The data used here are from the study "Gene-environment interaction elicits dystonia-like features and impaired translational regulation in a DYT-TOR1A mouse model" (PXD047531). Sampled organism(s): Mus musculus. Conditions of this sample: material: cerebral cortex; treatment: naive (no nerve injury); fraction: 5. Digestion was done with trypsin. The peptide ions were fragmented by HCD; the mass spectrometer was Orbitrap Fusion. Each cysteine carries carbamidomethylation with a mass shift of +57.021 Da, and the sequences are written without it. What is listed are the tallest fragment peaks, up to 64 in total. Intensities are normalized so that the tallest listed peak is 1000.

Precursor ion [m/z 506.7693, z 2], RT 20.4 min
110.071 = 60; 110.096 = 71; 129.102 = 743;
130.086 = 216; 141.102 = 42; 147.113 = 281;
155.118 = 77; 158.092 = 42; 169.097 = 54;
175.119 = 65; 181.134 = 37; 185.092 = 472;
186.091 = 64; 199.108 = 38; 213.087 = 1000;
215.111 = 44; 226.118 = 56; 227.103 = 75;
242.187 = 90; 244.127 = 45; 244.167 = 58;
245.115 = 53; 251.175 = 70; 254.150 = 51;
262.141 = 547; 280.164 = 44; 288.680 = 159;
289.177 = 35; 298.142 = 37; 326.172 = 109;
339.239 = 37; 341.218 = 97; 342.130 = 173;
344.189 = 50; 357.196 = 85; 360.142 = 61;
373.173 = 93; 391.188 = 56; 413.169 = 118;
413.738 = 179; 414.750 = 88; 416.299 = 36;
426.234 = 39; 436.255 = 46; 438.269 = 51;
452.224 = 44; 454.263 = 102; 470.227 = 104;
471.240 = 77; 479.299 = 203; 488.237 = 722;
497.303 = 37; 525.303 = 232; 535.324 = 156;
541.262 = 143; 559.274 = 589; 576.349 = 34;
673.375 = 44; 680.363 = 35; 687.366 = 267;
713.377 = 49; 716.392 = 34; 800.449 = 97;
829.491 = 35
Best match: [Delta:H(2)C(2)]-ADIKAPEDK 0.90
Calculated monoisotopic mass: 1011.5237 Da
Matched intensity: 75%
Backbone bonds with an ion: 7 of 8
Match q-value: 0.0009
Protein: ATP synthase F(1) complex subunit gamma, mitochondrial (Atp5f1c, Q91VR2)
Protein positions: 80-88
Species: Mus musculus
Precursor neutral mass: 1011.524 Da
Residues whose order the peaks leave open: A1-D2
What each peak is: 147.113 (y1+); 262.141 (y2+); 391.188 (y3+); 488.237 (y4+); 559.274 (y5+); 687.366 (y6+); 344.189 (y6++); 800.449 (y7+); 213.087 (b2+); 326.172 (b3+); 454.263 (b4+); 525.303 (b5+); 129.102 (y1-H2O+); 130.086 (y1-NH3+); 244.127 (y2-H2O+); 245.115 (y2-NH3+); 373.173 (y3-H2O+); 470.227 (y4-H2O+); 541.262 (y5-H2O+); 436.255 (b4-H2O+); 254.150 (b5-H2O++); 185.092 (a2+); 141.102 (int(AP-CO)); 169.097 (int(AP)); 199.108 (int(PE-CO)); 227.103 (int(PE)); 242.187 (int(IK)); 298.142 (int(APE)); 342.130 (int(PED)); 413.169 (int(APED)); 426.234 (int(KAPE))